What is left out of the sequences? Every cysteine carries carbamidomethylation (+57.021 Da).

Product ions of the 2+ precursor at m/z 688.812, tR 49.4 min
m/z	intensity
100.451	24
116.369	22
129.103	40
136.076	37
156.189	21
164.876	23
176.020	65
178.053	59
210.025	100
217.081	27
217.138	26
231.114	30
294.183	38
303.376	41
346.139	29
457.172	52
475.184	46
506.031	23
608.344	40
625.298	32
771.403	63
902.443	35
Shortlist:
  [Gln->pyro-Glu]-QFSEMYADKFK (almost certain, 99%)
Theoretical neutral mass: 1375.6118 Da | Neutral mass: 1375.609 Da | Stretches of unproven order: Q1-S3, A7-K9, F10-K11
Ions assigned:
294.183 y_2
608.344 y_5
771.403 y_6
902.443 y_7
346.139 b_3
475.184 b_4
129.103 y_1-18
457.172 b_4-18
231.114 a_2
217.081 int(SE)
136.076 immonium Y

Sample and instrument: Digestion: trypsin. Fragmentation was carried out by HCD, with Q Exactive as the instrument.